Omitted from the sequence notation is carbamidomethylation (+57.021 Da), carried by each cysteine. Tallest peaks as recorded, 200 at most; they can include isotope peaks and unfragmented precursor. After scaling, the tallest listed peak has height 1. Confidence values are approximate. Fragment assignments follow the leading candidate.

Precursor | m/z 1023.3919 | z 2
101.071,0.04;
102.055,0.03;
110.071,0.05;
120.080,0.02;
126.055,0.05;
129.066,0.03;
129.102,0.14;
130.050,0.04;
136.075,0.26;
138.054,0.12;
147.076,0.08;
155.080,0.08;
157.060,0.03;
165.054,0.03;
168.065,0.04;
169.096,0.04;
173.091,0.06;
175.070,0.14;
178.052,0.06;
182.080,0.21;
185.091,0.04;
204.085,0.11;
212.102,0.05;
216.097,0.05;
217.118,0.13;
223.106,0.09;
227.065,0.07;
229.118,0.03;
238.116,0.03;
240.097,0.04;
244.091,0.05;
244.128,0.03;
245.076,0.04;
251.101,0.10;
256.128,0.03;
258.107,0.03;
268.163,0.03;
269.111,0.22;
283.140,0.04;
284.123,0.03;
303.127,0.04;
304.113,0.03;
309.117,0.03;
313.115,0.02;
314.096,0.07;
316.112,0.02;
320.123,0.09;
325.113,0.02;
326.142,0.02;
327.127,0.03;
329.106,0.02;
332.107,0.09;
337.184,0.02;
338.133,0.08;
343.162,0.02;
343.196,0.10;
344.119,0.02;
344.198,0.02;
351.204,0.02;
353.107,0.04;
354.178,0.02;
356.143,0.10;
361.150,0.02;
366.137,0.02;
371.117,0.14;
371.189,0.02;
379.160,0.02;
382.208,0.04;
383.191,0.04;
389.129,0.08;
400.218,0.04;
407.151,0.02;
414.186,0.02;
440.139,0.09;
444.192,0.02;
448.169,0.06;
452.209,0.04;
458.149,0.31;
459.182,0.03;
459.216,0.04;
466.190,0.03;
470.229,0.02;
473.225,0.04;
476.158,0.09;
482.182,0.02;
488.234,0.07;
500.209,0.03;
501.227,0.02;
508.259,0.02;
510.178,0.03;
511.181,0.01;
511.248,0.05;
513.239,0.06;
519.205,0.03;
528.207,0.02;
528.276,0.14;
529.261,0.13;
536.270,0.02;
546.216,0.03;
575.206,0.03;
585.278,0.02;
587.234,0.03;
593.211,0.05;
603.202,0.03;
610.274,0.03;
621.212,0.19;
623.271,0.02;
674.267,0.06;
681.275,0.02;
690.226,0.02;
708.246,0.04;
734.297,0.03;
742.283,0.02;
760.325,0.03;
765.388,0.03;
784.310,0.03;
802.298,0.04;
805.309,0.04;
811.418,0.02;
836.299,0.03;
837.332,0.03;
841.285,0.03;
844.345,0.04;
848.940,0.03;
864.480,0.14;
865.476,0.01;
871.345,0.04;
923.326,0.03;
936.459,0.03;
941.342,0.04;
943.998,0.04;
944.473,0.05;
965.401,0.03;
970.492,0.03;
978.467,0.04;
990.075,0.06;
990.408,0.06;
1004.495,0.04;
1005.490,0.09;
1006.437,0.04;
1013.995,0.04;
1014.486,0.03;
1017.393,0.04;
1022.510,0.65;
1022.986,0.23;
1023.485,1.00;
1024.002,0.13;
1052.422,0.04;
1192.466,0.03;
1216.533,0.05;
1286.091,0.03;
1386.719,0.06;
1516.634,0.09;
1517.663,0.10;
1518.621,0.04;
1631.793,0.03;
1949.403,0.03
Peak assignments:
y1 +Y: 182.080
y2 +S: 269.111
y3 +S: 356.143
y4 +Y: 519.205
y6 +QS: 734.297
y11: 1192.466
b1 +[Acetyl]-S: 130.050
b2 +D: 245.076
b3 +S: 332.107
b4 +G: 389.129
b5 +S: 476.158
b9: 941.342
y2-H2O: 251.101
y3-H2O: 338.133
y7-H2O: 844.345
b2-H2O: 227.065
b3-H2O: 314.096
b4-H2O: 371.117
b5-H2O: 458.149
b6-H2O: 621.212
b7-H2O: 708.246
b8-H2O: 836.299
b9-H2O: 923.326
a1: 102.055
a3: 304.113
internal-GGE: 244.091
internal-SQS: 303.127
internal-YSQ-H2O: 361.150
internal-YSQ: 379.160
internal-SYSQ: 466.190
Imm-Q: 101.071
Imm-Y: 136.075
Ranked matches:
1) [Acetyl]-SDSGSYSQSGGEQQSYSSY [almost certain, 99%]
Modifications: acetylation on the N-terminus; Mass error: -3.8 ppm; Observed mass: 2044.769 Da; Stretches of unproven order: Y6-Q8, G10-Q13, Q14-S15

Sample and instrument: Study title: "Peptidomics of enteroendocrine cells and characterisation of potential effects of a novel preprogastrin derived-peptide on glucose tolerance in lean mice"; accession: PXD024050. Origin (species): Mus musculus. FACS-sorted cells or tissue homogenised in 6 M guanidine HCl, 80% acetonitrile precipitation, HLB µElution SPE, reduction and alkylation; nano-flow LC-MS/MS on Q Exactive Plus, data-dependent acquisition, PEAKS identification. The peptides were analyzed without enzymatic digestion.